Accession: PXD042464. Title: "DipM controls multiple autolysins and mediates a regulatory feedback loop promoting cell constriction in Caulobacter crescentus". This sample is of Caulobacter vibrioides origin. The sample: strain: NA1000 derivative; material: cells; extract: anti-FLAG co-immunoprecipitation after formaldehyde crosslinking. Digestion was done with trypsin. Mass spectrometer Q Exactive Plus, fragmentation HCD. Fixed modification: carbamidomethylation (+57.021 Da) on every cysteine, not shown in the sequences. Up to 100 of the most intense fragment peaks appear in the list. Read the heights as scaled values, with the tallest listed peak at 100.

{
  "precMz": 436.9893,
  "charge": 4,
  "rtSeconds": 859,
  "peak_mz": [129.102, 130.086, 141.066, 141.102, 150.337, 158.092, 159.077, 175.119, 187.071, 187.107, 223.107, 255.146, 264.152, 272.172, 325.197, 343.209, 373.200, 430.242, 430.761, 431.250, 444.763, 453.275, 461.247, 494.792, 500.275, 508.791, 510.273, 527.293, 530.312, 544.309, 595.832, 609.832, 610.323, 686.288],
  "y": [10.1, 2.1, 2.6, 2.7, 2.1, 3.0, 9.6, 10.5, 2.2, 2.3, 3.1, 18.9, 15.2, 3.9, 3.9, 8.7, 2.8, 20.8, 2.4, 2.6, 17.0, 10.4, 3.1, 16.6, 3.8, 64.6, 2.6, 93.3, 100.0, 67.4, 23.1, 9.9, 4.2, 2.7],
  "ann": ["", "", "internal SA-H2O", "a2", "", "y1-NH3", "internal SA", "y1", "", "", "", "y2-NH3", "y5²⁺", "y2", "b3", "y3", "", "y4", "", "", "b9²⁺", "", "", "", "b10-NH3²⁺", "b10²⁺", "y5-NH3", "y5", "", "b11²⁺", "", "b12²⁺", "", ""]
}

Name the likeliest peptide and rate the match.
1) APRPARPAAQAMPSAPR (secure, 99%)